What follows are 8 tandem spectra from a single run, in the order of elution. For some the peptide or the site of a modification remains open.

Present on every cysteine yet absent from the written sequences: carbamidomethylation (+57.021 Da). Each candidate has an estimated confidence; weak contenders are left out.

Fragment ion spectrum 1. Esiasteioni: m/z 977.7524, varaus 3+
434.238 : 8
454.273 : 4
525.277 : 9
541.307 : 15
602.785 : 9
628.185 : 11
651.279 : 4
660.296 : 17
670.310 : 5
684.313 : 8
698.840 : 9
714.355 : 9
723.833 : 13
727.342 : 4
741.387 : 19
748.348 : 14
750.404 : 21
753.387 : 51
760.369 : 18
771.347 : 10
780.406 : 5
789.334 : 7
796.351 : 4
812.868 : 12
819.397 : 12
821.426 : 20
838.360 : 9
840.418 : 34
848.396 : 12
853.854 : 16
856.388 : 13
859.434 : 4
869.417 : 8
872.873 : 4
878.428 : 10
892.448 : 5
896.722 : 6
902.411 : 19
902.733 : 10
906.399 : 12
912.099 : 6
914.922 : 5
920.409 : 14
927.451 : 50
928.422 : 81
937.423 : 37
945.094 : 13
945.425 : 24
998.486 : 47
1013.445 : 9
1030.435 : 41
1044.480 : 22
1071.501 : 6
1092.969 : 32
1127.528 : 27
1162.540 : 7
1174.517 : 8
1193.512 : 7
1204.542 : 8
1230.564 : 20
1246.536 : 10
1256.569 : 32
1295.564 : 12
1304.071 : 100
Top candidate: GAPPPAASASAAAS[+79.9663]GGEDEEEASSPDSGHLK as its M+1 isotope - 65% / GAPPPAAS[+79.9663]ASAAASGGEDEEEASSPDSGHLK as its M+1 isotope - 15% / GAPPPAASAS[+79.9663]AAASGGEDEEEASSPDSGHLK as its M+1 isotope - 5%
Positional isomers that this scan does not fully resolve.
Protein match: Zinc finger protein 367 (ZNF367, Q7RTV3)
Neutral mass: 2930.235 Da (M+1 peak)
Identified fragments for the first candidate:
  454.27 y4
  541.31 y5
  753.39 y7
  840.42 y8
  927.45 y9
  998.49 y10
  1127.53 y11
  1256.57 y12
  878.43 b11
  1304.07 y28-H3PO4^2
  434.24 PPPAA internal

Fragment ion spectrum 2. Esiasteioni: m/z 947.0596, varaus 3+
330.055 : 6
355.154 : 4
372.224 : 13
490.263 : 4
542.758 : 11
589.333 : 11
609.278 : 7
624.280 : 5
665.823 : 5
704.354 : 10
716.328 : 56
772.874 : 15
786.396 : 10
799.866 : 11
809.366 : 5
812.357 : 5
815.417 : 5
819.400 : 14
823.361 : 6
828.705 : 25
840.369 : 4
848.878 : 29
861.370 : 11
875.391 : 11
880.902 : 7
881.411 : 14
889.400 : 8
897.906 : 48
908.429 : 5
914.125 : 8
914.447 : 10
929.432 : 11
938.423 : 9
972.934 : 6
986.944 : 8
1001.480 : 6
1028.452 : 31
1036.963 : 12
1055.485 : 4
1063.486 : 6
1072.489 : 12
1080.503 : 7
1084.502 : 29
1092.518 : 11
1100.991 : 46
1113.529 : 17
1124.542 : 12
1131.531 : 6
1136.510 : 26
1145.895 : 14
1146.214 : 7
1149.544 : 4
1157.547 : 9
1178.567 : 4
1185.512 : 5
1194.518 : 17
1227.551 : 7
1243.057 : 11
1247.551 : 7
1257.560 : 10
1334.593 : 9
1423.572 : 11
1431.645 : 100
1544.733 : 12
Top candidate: ADAPDAGAQSDSELPS[+79.9663]YHQN[+0.9840]DVSLDR - 65% / ADAPDAGAQSDSELPS[+79.9663]YHQ[+0.9840]NDVSLDR - 15%
Neutral mass: 2838.157 Da
Identified fragments for the first candidate:
  490.26 y4
  589.33 y5
  704.35 y6
  819.40 y7
  1084.50 y9
  542.76 y9^2
  1247.55 y10
  624.28 y10^2
  1185.51 y21^2
  355.15 b4
  929.43 y8-H2O
  972.93 y17-H3PO4^2
  1036.96 y18-H3PO4^2
  1072.49 y19-H3PO4^2
  1100.99 y20-H3PO4^2
  1136.51 y21-H3PO4^2

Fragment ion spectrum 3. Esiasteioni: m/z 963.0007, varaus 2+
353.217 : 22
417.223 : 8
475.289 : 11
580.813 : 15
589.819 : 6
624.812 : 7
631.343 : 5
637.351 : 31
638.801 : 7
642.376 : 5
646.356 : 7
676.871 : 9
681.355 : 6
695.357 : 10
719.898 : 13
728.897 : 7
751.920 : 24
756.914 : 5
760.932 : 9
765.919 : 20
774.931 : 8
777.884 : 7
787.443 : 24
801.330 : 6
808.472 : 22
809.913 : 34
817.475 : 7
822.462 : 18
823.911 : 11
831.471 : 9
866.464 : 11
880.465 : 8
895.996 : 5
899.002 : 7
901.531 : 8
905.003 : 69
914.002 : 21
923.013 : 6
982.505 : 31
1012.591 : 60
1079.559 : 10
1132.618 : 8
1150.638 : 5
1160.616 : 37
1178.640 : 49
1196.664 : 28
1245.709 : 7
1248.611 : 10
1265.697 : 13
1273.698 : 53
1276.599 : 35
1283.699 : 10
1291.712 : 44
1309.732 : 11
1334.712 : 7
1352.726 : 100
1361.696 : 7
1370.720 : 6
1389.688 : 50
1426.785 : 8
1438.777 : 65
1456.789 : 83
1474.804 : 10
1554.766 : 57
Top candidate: GVTIPYRPKPSSS[+79.9663]PVIF - 90%
Calculated monoisotopic mass: 1923.9860 Da
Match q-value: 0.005
Protein match: Poly(rC)-binding protein 2 (PCBP2, Q15366)
Neutral mass: 1923.987 Da
Cleavage: one end was not made by the enzyme
Identified fragments:
  475.29 y4
  1554.77 y13
  777.88 y13^2
  631.34 b6
  787.44 b7
  1012.59 b9
  1196.66 b11
  1283.70 b12
  823.91 b15^2
  880.47 b16^2
  1456.79 y13-H3PO4
  728.90 y13-H3PO4^2
  353.22 b4-H2O
  1265.70 b12-H2O
  1352.73 b13-H3PO4
  676.87 b13-H3PO4^2
  774.93 b15-H3PO4^2
  831.47 b16-H3PO4^2
  914.00 precursor-H3PO4^2
  417.22 PYR internal

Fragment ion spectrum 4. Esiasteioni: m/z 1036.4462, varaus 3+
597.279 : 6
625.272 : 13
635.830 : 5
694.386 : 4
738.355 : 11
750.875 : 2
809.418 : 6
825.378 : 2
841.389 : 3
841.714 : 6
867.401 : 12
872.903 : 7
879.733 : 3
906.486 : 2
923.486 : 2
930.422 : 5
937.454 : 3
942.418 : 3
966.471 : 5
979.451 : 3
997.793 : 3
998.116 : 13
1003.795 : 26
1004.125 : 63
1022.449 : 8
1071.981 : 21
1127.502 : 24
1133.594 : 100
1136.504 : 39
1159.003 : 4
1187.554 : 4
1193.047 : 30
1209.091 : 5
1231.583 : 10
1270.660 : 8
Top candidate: SVWDHIEVS[+79.9663]DDEDETHPNIDTASLFR - 90%
Calculated monoisotopic mass: 3106.3193 Da
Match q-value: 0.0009
Protein match: Hsp90 co-chaperone Cdc37 (CDC37, Q16543)
Neutral mass: 3106.317 Da
Cleavage: one end was not made by the enzyme
Identified fragments:
  694.39 y6
  809.42 y7
  1133.59 y10
  1270.66 y11
  635.83 y11^2
  750.88 y13^2
  872.90 y15^2
  930.42 y16^2
  625.27 b5
  738.36 b6
  867.40 b7
  966.47 b8
  1022.45 y18-H3PO4^2
  1071.98 y19-H3PO4^2
  1136.50 y20-H3PO4^2
  1193.05 y21-H3PO4^2
  597.28 a5
  1003.80 precursor-H3PO4^3
  1004.13 precursor-H3PO4^3 isotope

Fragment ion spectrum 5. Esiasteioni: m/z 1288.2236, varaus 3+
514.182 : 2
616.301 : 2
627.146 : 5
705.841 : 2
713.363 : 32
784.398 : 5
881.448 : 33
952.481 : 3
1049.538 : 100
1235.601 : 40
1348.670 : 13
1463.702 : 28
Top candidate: APEGDDFLS[+79.9663]LHAES[+79.9663]DGEGALQVDLGEPAPAPPAADSR as its M+1 isotope - 85%
Calculated monoisotopic mass: 3860.6456 Da
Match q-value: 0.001
Protein match: Splicing factor, arginine/serine-rich 19 (SCAF1, Q9H7N4)
Neutral mass: 3861.649 Da (M+1 peak)
Identified fragments:
  616.30 y6
  713.36 y7
  784.40 y8
  881.45 y9
  952.48 y10
  1049.54 y11
  1235.60 y13
  1348.67 y14
  1463.70 y15
  514.18 PEGDD internal

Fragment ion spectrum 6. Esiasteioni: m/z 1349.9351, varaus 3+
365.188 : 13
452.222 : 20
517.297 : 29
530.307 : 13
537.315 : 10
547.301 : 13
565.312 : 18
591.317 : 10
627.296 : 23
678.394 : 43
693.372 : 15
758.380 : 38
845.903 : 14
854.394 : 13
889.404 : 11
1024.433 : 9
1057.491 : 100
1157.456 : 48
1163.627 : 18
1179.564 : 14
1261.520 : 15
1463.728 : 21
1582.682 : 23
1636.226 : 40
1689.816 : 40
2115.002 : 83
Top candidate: LHNSIIPDVLEEDEDDPES[+79.9663]EPEGQDIDELYHFVK as its M+2 isotope - 90%
Calculated monoisotopic mass: 4044.7678 Da
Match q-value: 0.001
Protein match: E3 ubiquitin-protein ligase SHPRH (SHPRH, Q149N8)
Neutral mass: 4046.783 Da (M+2 peak)
Identified fragments:
  530.31 y4
  693.37 y5
  1163.63 y9
  1463.73 y12
  1689.82 y14
  365.19 b3
  452.22 b4
  565.31 b5
  678.39 b6
  1057.49 y18-H3PO4^2
  547.30 b5-H2O
  537.32 a5

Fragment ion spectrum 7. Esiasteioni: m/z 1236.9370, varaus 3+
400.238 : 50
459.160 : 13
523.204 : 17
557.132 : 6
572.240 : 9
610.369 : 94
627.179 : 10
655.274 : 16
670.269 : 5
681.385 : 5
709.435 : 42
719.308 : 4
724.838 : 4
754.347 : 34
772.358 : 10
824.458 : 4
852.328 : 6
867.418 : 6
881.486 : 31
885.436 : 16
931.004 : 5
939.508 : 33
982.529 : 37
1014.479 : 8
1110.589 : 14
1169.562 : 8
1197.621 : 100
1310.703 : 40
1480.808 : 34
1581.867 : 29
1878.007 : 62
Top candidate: S[+79.9663]MEELTVIQCTSQELPAQTGLLSQTGDVPLPAGR as its M+2 isotope - 75% / S[+79.9663]MEELTVIQ[+0.9840]CTSQELPAQTGLLSQTGDVPLPAGR as its M+1 isotope - 5%
The 1 Da shift has two readings: isotope or deamidation.
Protein match: Uncharacterized protein FLJ45252 (Q6ZSR9)
Neutral mass: 3707.789 Da (M+2 peak)
Identified fragments for the first candidate:
  610.37 y6
  709.44 y7
  824.46 y8
  881.49 y9
  982.53 y10
  1110.59 y11
  1197.62 y12
  1310.70 y13
  1480.81 y15
  1581.87 y16
  1878.01 y19
  939.51 y19^2
  557.13 b4
  931.00 y19-NH3^2
  459.16 b4-H3PO4
  572.24 b5-H3PO4
  772.36 b7-H3PO4
  852.33 b7-H2O
  885.44 b8-H3PO4

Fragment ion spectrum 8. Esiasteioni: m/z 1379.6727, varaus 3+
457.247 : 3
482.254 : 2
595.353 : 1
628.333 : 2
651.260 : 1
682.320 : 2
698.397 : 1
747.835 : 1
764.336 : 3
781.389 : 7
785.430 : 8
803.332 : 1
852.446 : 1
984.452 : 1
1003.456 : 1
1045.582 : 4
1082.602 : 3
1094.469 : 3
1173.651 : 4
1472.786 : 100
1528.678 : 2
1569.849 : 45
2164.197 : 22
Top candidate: S[+79.9663]DSMTFLGCIPPNPFEVPLAEAIPLADQPHLLQPNAR as its M+1 isotope - 35% / SDS[+79.9663]MTFLGCIPPNPFEVPLAEAIPLADQPHLLQPNAR as its M+1 isotope - 30% / SDSMT[+79.9663]FLGCIPPNPFEVPLAEAIPLADQPHLLQPNAR as its M+1 isotope - 20%
Positional isomers that this scan does not fully resolve.
Protein match: E3 ubiquitin-protein ligase UBR5 (UBR5, O95071)
Neutral mass: 4135.996 Da (M+1 peak)
Identified fragments for the first candidate:
  457.25 y4
  698.40 y6
  1045.58 y9
  1173.65 y10
  1472.79 y13
  1569.85 y14
  785.43 y14^2
  2164.20 y20
  1082.60 y20^2
  764.34 b7-H3PO4
  1094.47 b10-H3PO4
  682.32 PPNPFE internal

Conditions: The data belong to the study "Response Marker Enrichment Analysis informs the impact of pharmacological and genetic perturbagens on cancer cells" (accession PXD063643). The specimen is from Homo sapiens. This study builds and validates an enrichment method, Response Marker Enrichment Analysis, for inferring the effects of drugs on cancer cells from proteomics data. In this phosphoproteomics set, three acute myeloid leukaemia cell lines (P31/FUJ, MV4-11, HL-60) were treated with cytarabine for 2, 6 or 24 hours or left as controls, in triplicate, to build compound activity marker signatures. Sample details: strain: P31/FUJ; material: acute myeloid leukaemia cell line cells; health: acute myeloid leukaemia; treatment: cytarabine; dose: 2 µM; time: 2 h; extract: phosphopeptide enrichment (TiO2). The protein sample was treated with trypsin for digestion. The instrument was Q Exactive.